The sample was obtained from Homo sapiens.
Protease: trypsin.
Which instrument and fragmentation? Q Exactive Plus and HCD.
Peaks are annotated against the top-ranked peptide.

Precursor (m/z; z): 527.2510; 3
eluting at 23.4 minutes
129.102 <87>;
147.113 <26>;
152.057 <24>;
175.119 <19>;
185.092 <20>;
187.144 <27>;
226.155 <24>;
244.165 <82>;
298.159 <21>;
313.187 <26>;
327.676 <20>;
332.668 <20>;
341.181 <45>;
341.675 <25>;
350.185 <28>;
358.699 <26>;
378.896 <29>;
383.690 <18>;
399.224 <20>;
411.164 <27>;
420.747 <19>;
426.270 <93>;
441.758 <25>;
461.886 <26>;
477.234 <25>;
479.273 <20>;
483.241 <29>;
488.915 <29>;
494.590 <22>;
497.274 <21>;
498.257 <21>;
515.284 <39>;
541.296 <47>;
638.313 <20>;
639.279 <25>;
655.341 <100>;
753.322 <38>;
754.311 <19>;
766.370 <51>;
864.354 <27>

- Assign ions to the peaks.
  y_1 +K 147.11; y_2 +P 244.17; y_3 +S[+79.9663] 411.16; y_5 +DI 639.28; y_6 +N 753.32; b_2^2+ +KK 129.10; b_4 +EE 515.28; b_6^2+ +PS 350.19; y_2-H2O 226.16; y_3-H3PO4 313.19; y_4-H3PO4 426.27; y_5-H3PO4 541.30; y_6-H3PO4 655.34; y_7-NH3 864.35; b_4-H2O 497.27; b_4-NH3 498.26; b_5-NH3^2+ 298.16; b_6-H2O^2+ 341.18; b_6-NH3^2+ 341.68; precursor-H3PO4^3+ 494.59; internal PS 185.09

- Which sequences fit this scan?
  KKEEPSQNDIS[+79.9663]PK
Probability: 99%

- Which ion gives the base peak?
  Peak at m/z 655.341, assigned y_6-H3PO4: the last 6 residues (NDISPK), charge 1+ after loss of phosphoric acid.

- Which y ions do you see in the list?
  y1, y2, y3, y5 and y6.

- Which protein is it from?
  Nucleolar RNA helicase 2 (DDX21, Q9NR30), residues 79 to 91.